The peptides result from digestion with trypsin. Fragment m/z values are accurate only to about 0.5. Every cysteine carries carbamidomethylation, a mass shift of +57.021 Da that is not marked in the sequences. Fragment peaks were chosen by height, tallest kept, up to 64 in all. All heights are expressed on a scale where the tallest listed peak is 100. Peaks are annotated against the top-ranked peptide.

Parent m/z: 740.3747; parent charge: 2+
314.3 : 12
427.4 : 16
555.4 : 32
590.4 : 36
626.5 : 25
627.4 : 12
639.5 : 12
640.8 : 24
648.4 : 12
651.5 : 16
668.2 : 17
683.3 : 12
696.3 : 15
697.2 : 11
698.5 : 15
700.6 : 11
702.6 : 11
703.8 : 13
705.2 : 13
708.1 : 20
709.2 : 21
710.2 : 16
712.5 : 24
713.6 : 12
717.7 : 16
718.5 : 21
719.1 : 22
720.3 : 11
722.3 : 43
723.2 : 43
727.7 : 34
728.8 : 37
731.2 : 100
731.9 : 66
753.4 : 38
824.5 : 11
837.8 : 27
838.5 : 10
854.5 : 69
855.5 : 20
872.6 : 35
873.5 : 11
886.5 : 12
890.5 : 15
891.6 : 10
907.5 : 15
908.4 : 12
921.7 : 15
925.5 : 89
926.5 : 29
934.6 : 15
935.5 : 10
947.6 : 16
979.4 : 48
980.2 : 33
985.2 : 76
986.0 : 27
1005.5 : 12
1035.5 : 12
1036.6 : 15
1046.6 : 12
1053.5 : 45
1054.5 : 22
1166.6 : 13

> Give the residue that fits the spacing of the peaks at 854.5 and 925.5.
The gap equals 71.0 and corresponds to alanine (A), which has a residue mass of 71.0.

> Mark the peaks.
590.4 y5, 753.4 y6, 854.5 y7, 925.5 y8, 1053.5 y9, 1166.6 y10, 648.4 y11++, 314.3 b3, 427.4 b4, 555.4 b5, 626.5 b6, 890.5 b8, 1005.5 b9, 907.5 y8-H2O, 1035.5 y9-H2O, 1036.6 y9-NH3, 731.2 precursor-H2O++, 627.4 b6 M+1, 855.5 y7 M+1, 891.6 b8 M+1, 926.5 y8 M+1, 1054.5 y9 M+1

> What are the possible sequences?
IAELQATYDNSVR
Assignment confidence: 99%

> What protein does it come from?
Dynein heavy chain 6, axonemal (CGI_10020015, K1QKN4), residues 2889 to 2901 (other genes whose proteins hold it: 3).

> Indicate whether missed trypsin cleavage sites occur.
No missed cleavages.

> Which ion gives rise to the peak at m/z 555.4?
At m/z 555.4: b5, corresponding to the first 5 residues (IAELQ), charge 1+.

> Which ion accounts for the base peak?
Peak at m/z 731.2, assigned precursor-H2O++: the whole peptide after loss of water.